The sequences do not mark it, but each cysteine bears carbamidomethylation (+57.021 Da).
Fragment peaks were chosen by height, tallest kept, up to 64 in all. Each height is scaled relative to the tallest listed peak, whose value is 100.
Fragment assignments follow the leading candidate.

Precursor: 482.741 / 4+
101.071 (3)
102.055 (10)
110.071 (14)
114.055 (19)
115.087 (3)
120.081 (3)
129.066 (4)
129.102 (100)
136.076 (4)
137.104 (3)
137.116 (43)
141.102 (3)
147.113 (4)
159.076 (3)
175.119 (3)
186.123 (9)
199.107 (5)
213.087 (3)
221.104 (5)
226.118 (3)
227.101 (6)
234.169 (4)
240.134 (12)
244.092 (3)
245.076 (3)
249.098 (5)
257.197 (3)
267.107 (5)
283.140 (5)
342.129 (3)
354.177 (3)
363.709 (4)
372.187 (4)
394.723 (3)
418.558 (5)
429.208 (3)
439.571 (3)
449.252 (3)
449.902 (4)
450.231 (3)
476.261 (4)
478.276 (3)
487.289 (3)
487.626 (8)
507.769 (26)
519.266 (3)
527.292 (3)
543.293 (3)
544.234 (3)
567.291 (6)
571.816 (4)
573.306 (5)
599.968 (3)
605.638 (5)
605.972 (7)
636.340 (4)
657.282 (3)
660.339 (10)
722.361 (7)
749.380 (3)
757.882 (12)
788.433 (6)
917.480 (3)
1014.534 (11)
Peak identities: 573.306 [y6+], 660.339 [y7+], 788.433 [y8+], 394.723 [y8++], 917.480 [y9+], 1014.534 [y10+], 507.769 [y10++], 571.816 [y11++], 636.340 [y12++], 722.361 [y14++], 757.882 [y15++], 567.291 [y17+++], 605.638 [y18+++], 114.055 [b1+], 657.282 [b7+], 450.231 [y9-H2O++], 749.380 [y15-NH3++], 244.092 [internal AGD], 372.187 [internal DGKA], 101.071 [imm Q], 102.055 [imm E], 605.972 [y18+++ M+1]
Sequence: (+42.01)-ADGKAGDEKPEKSQRAGAA
ID confidence: confident, 99%
Formula: C78H130N26O31
Calculated mass: 1926.9395 Da
Explained intensity: 33%
Protein: PEST proteolytic signal-containing nuclear protein (PCNP, Q8WW12)
Location: 2-20
Order not shown by the fragments: G3-K4, G6-D7, Q14-A19

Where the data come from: The material is from Homo sapiens. Sample conditions: material: cell lysate; method: SILAC, Q Exactive; silac pair: MCF-10A vs MCF-7. Fragmentation mode: HCD.